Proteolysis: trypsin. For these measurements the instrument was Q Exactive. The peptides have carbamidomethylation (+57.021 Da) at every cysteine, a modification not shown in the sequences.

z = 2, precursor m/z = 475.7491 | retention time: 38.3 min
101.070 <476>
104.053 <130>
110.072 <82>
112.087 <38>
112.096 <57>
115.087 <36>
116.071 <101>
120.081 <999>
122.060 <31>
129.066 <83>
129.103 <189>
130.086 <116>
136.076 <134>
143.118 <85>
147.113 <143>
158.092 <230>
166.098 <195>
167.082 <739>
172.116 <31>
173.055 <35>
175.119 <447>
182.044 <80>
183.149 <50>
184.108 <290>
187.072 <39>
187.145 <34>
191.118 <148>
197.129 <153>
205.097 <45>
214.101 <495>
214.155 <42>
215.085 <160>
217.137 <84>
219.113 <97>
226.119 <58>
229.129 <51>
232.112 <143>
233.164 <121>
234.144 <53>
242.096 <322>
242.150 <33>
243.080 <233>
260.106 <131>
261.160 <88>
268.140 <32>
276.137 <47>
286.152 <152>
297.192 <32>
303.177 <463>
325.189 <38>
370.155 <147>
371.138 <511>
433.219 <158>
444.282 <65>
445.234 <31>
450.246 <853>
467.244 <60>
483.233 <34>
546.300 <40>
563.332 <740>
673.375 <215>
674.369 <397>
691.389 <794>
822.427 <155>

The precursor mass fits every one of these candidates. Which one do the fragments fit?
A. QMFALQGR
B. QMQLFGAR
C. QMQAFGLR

It's B: QMQLFGAR.

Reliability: very strong
Peak assignments:
175.119: y1
303.177: y3
450.246: y4
563.332: y5
691.389: y6
822.427: y7
260.106: b2
158.092: y1-NH3
229.129: y2-NH3
286.152: y3-NH3
433.219: y4-NH3
546.300: y5-NH3
674.369: y6-NH3
242.096: b2-H2O
243.080: b2-NH3
370.155: b3-H2O
371.138: b3-NH3
483.233: b4-H2O
101.070: a1
232.112: a2
129.066: internal GA
205.097: internal FG
214.155: internal QL-CO
233.164: internal LF-CO
242.150: internal QL
261.160: internal LF
276.137: internal FGA
104.053: imm(M)
112.087: imm(R-NH3)
120.081: imm(F)